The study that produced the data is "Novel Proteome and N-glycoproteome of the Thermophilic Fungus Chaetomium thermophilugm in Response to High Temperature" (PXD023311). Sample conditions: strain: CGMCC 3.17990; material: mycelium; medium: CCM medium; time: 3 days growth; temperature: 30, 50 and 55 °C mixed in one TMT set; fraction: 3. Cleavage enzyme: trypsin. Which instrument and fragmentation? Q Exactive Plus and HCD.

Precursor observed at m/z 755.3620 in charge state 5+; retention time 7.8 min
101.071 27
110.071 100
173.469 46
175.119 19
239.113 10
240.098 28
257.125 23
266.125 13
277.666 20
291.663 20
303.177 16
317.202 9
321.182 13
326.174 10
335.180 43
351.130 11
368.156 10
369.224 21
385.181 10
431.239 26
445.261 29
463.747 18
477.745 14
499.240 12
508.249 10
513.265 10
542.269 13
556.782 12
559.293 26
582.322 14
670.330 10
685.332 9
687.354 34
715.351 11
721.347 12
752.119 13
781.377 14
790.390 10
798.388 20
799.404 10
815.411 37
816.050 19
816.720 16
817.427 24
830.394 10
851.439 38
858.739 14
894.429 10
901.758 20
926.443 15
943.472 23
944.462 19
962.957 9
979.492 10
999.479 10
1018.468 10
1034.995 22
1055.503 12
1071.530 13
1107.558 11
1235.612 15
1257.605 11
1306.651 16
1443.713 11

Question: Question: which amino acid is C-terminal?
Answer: Arginine (R).

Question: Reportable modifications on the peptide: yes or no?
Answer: Yes; a TMT 6/10/11-plex tag on the N-terminus.

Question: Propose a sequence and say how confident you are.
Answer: [+229.1629]-SQHSMSQLEHQHQHQHQQQQQQQQQQQR (prob. 0.99)

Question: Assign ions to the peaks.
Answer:
| m/z | ion |
|---|---|
| 101.07 | immonium Q |
| 110.07 | immonium H |
| 175.12 | y1 |
| 257.13 | internal QQ |
| 266.13 | internal QH |
| 291.66 | b3^2 |
| 303.18 | y2 |
| 317.20 | b1 |
| 326.17 | b4-H2O^2 |
| 335.18 | b4^2 |
| 385.18 | internal QQQ |
| 431.24 | y3 |
| 445.26 | b2 |
| 499.24 | b7-H2O^2 |
| 508.25 | b7^2 |
| 542.27 | y4-NH3 |
| 559.29 | y4 |
| 582.32 | b3 |
| 670.33 | y5-NH3 |
| 687.35 | y5 |
| 798.39 | y6-NH3 |
| 815.41 | y6 |
| 816.05 | b18^3 |
| 830.39 | b12^2 |
| 858.74 | b19^3 |
| 894.43 | b13^2 |
| 926.44 | y7-NH3 |
| 943.47 | y7 |
| 962.96 | b14^2 |
| 1018.47 | b15-NH3^2 |
| 1071.53 | y8 |
| 1257.61 | b9 |

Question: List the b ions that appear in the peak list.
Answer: b1, b2, b3, b4, b7, b9, b12, b13, b14, b18 and b19.

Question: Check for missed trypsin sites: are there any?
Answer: Zero.